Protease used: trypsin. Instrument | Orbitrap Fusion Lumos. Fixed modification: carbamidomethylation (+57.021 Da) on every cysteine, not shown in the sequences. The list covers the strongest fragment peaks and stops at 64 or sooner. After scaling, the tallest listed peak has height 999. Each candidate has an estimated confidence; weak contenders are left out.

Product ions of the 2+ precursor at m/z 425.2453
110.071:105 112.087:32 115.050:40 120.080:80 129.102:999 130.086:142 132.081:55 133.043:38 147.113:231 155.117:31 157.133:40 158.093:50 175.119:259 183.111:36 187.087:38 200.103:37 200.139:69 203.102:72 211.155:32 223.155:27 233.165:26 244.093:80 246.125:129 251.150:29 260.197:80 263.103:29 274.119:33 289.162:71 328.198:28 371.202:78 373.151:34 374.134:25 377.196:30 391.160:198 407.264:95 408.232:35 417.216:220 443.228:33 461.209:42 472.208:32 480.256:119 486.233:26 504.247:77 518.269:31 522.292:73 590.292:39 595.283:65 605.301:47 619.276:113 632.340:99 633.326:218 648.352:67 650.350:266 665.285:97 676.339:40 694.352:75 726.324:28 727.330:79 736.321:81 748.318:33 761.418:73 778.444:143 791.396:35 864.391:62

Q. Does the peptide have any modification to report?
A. No, none.

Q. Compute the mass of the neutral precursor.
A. Neutral mass: 848.476 Da; formula: (m/z − 1.00728) × 2.

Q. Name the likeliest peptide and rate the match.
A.
1) AKQDFLK [0.99]

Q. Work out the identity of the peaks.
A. 120.080 Imm-F, 129.102 y1-H2O, 130.086 y1-NH3, 147.113 y1, 183.111 b2-NH3, 200.139 b2, 260.197 y2, 328.198 b3, 391.160 internal QDF, 407.264 y3, 443.228 b4, 504.247 internal QDFL, 522.292 y4, 590.292 b5, 632.340 y5-H2O, 633.326 y5-NH3, 650.350 y5, 761.418 y6-NH3, 778.444 y6

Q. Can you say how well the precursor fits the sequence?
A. The computed m/z is 425.2451; the error is therefore +0.5 ppm.